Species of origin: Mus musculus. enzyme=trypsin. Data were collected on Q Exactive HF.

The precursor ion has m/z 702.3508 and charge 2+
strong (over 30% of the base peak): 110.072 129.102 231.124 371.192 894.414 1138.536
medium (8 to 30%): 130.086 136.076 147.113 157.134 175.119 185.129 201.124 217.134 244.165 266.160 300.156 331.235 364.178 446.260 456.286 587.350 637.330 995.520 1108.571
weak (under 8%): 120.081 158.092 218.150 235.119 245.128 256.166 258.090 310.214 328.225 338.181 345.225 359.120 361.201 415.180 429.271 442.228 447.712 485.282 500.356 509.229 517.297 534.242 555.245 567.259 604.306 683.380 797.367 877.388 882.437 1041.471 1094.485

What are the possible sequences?
1) KHPFPC[+57.0215]PTTYR, probability 99%

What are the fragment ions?
110.072 (Imm-H) | 120.081 (Imm-F) | 136.076 (Imm-Y) | 158.092 (y1-NH3+) | 175.119 (y1+) | 266.160 (b2+) | 300.156 (internal PTT) | 338.181 (y2+) | 447.712 (y7++) | 637.330 (y5+) | 797.367 (y6+) | 877.388 (y7-NH3+) | 894.414 (y7+) | 1041.471 (y8+) | 1138.536 (y9+)

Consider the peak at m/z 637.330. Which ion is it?
m/z 637.330: y5+, the last 5 residues (PTTYR), charge 1+.